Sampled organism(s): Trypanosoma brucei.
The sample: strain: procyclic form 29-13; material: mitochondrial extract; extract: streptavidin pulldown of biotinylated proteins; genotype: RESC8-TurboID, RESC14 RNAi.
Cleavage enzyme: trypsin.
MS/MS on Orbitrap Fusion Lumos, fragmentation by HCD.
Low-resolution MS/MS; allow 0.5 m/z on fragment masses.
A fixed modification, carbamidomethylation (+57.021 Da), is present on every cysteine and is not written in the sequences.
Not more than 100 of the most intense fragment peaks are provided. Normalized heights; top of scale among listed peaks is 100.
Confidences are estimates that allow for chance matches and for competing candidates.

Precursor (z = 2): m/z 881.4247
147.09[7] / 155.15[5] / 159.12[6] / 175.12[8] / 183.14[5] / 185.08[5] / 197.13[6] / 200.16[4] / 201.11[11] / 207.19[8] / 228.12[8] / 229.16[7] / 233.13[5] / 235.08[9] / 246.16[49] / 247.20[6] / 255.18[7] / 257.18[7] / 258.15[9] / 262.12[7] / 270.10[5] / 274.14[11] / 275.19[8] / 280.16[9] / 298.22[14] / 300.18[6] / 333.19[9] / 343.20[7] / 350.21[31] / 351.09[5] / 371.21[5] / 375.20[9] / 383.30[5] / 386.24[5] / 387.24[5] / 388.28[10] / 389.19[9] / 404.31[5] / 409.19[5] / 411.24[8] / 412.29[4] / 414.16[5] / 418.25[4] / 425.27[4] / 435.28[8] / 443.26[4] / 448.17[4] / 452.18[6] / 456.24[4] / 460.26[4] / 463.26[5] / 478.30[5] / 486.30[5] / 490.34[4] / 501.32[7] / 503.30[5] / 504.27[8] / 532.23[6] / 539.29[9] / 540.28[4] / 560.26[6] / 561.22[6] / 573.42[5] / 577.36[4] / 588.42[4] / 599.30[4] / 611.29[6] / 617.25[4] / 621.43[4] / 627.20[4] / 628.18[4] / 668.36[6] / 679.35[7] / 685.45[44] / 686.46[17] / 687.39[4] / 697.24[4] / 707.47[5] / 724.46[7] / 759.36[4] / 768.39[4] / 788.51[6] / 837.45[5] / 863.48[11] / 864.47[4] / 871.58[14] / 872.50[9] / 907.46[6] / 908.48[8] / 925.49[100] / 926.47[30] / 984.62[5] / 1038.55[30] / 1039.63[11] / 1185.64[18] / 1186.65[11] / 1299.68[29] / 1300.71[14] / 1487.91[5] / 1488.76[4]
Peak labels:
- y8, 925.49
- b3, 350.21
- y8 isotope, 926.47
- y9, 1038.55
- y11, 1299.68
- y10, 1185.64
- y11 isotope, 1300.71
- y10 isotope, 1186.65
- y9 isotope, 1039.63
- b2, 235.08
- b3-17, 333.19
- y1, 175.12
- a4, 435.28
- y8-17, 908.48
- a2, 207.19
- y2, 262.12
- b5-17, 560.26
- y8-18, 907.46
- y3, 409.19
- b7, 837.45
- b4, 463.26
- b3 isotope, 351.09
- b5, 577.36
- y4, 540.28
Top candidate: YADINFLPSNSMFSR - confident
Elemental formula: C79H116N20O24S | Monoisotopic mass: 1760.8192 Da | Error: +8.9 ppm | Intensity explained: 40% | Source protein: Cytoskeleton-associated protein CAP5.5, putative (Tb04.1D20.740, Q57XZ9) | Residues: 213-227 | Protein's organism: Trypanosoma brucei | Precursor neutral mass: 1760.835 Da